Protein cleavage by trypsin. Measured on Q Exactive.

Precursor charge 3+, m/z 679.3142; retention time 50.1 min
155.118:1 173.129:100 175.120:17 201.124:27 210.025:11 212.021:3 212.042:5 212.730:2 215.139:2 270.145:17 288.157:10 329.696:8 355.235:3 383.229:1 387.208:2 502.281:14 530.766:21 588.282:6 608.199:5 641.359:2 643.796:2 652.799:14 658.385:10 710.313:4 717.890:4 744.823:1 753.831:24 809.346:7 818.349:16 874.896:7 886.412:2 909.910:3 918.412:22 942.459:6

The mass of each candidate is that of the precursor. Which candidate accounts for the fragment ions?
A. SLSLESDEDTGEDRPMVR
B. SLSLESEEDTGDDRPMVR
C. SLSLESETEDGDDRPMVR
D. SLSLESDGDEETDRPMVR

Final answer: A, SLSLESDEDTGEDRPMVR.

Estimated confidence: 0.99
Peak annotations: a2 at 173.129, y1 at 175.120, b2 at 201.124, b3-H2O at 270.145, b3 at 288.157, y5 2+ at 329.696, b4-H2O at 383.229, y6 2+ at 387.208, y4 at 502.281, y9 2+ at 530.766, y10 2+ at 588.282, y5-NH3 at 641.359, y11-H2O 2+ at 643.796, y11 2+ at 652.799, y5 at 658.385, y12 2+ at 710.313, y13-H2O 2+ at 744.823, y13 2+ at 753.831, y14-H2O 2+ at 809.346, y14 2+ at 818.349, y15 2+ at 874.896, y16-NH3 2+ at 909.910, y16 2+ at 918.412, y8-NH3 at 942.459